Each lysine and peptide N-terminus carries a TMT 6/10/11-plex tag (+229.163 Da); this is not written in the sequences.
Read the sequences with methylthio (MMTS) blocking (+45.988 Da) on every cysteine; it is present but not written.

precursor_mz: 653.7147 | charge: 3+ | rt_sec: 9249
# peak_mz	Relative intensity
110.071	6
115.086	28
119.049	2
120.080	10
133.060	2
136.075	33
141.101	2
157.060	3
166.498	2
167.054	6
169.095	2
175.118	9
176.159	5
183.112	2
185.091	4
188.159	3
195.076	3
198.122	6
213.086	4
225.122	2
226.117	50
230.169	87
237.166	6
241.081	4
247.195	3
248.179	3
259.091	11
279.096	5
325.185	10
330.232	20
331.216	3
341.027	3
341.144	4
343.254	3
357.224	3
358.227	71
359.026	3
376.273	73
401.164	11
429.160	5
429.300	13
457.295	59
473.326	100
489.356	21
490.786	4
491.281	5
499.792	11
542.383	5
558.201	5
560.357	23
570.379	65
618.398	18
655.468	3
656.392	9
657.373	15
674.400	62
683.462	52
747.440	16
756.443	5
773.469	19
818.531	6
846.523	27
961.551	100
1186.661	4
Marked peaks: 376.273: y1 +K; 473.326: y2 +P; 237.166: y2(2+); 560.357: y3 +S; 674.400: y4 +N; 773.469: y5 +V; 499.792: y7(2+) +PQ; 358.227: b1 +Q; 457.295: b2 +V; 570.379: b3 +L; 683.462: b4 +L; 846.523: b5 +Y; 961.551: b6 +D; 1186.661: b8 +PQ; 656.392: y4-18; 657.373: y4-17; 756.443: y5-17; 490.786: y7-18(2+); 491.281: y7-17(2+); 330.232: a1; 429.300: a2; 542.383: a3; 655.468: a4; 818.531: a5; 185.091: int. SP; 198.122: int. PQ-28; 213.086: int. DP; 226.117: int. PQ; 279.096: int. YD; 325.185: int. PQV; 341.144: int. DPQ; 136.075: imm Y; 230.169: intact tag
Top hit: QVLLYDPQVNSPK - 0.99
Modified residues: only the fixed ones; Molecular formula: C84[13C]8H149N19[15N]2O25; Calculated monoisotopic mass: 1958.1243 Da; Error: -1.0 ppm; Order not shown by the fragments: P7-Q8

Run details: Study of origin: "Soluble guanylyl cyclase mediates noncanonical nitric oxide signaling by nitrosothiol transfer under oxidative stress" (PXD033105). Species listed for the study: Mus musculus and Rattus norvegicus. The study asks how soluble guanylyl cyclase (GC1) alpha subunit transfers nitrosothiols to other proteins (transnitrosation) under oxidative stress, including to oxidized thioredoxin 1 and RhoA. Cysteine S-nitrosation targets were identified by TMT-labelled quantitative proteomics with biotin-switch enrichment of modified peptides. The digestion used trypsin. What were the spectra measured on? Q Exactive HF.